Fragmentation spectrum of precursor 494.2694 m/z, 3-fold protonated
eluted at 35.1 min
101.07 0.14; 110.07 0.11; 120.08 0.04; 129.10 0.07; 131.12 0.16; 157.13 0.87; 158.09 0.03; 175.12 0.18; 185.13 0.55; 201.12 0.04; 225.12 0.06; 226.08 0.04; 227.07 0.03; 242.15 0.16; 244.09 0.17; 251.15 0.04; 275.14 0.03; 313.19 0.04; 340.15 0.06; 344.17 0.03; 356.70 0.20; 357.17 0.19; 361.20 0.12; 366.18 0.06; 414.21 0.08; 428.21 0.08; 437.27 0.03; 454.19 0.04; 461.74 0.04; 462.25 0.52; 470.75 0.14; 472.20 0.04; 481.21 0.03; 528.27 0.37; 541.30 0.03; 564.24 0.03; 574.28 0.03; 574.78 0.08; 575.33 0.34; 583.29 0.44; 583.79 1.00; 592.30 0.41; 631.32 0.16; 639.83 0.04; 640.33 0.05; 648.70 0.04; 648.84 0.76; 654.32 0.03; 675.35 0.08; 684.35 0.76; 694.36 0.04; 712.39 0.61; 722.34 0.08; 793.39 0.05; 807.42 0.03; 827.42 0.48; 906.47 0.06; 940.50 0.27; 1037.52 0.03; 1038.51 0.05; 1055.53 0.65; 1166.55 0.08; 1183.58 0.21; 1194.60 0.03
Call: IALQDLDHITWR 0.99
PTMs: none
Molecular formula: C67H105N19O19
Theoretical neutral mass: 1479.7834 Da
Mass error: +2.0 ppm
Intensity explained: 89%
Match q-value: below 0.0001
Measured neutral mass: 1479.786 Da
Residues whose order the peaks leave open: none
Marked peaks: 175.12 y1+; 361.20 y2+; 462.25 y3+; 575.33 y4+; 712.39 y5+; 356.70 y5++; 827.42 y6+; 414.21 y6++; 940.50 y7+; 470.75 y7++; 1055.53 y8+; 528.27 y8++; 1183.58 y9+; 592.30 y9++; 648.84 y10++; 684.35 y11++; 185.13 b2+; 541.30 b5+; 906.47 b8+; 158.09 y1-NH3+; 344.17 y2-NH3+; 461.74 y7-H2O++; 1037.52 y8-H2O+; 1038.51 y8-NH3+; 1166.55 y9-NH3+; 583.29 y9-H2O++; 583.79 y9-NH3++; 639.83 y10-H2O++; 675.35 y11-H2O++; 157.13 a2+; 242.15 internal LQ; 244.09 internal QD; 251.15 internal HI; 313.19 internal ALQ; 357.17 internal LQD; 366.18 internal LDH; 472.20 internal QDLD; 481.21 internal DLDH; 101.07 imm(Q); 110.07 imm(H); 640.33 y10-H2O++ 13C

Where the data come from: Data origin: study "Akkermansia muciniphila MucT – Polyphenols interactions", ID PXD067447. The sample material stems from Akkermansia muciniphila ATCC BAA-835. Conditions of this sample: strain: MucT (ATCC BAA-835); material: cells; medium: basal medium; treatment: vehicle control; time: 21 h. The sample was digested using trypsin. Mass spectrometer Orbitrap Exploris 480, fragmentation HCD.